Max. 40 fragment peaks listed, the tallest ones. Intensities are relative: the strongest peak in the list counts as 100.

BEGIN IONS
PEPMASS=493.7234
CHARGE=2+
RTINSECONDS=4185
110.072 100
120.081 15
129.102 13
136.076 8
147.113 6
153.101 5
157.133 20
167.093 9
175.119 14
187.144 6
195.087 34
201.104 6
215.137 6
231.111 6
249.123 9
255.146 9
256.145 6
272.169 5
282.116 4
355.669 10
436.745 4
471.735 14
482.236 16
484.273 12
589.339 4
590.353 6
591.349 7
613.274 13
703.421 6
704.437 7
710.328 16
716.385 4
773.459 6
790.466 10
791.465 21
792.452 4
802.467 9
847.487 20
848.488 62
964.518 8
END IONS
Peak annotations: y1 +R at 175.12; y4 +YSG at 482.24; y5 +M at 613.27; y6 +P at 710.33; y6(2+) at 355.67; a2 at 249.12; imm F at 120.08; imm Y at 136.08
Peptide candidates:
1) EFPMYSGR, 0.98
Chemical formula: C44H63N11O13S
Calculated monoisotopic mass: 985.4328 Da
Matched intensity: 19%
Organism: Mus musculus
Order not shown by the fragments: E1-F2, Y5-G7

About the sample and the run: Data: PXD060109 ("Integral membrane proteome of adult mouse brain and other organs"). The sample is from Mus musculus. The sample: genotype: wild type; material: intestine; extract: integral membrane fraction (carbonate-extracted); time: adult. Protease used: trypsin.